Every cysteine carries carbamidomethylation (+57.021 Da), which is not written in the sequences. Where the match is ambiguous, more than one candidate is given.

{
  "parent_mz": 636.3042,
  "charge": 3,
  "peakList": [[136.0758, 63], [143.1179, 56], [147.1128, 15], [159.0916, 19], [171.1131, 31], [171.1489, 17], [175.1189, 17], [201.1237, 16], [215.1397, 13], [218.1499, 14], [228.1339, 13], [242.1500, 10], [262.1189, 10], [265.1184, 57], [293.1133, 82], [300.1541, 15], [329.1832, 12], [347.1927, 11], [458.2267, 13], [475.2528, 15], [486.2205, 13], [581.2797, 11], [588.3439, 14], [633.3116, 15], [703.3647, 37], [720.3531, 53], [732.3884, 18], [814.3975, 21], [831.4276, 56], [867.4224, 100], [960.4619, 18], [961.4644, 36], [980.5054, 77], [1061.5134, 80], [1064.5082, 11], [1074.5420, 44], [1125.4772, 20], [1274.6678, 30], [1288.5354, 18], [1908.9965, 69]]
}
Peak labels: [(147.1128, "y1 +K"), (218.1499, "y2 +A"), (347.1927, "y3 +E"), (475.2528, "y4 +Q"), (588.3439, "y5 +L"), (703.3647, "y6 +D"), (831.4276, "y7 +Q"), (960.4619, "y8 +E"), (1061.5134, "y9 +T"), (171.1131, "b2 +AV"), (300.1541, "b3 +E"), (486.2205, "b5 +AD"), (201.1237, "y2-NH3"), (329.1832, "y3-H2O"), (458.2267, "y4-NH3"), (814.3975, "y7-NH3"), (143.1179, "a2")]
Peptide call: AVEADFNVTEQDLQEAK (confident, 99%)
Chemical formula: C81H127N21O32 | Precursor error: -2.5 ppm | Cleavages seen: 12 of 16 | Taxon: Sordaria macrospora | Observed mass: 1905.891 Da

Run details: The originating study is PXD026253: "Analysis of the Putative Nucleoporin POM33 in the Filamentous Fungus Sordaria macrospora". The biological source of the sample is Sordaria macrospora. The protein sample was treated with trypsin for digestion. Instrument = Q Exactive HF. Note that fragments of known charge are reported as if singly charged.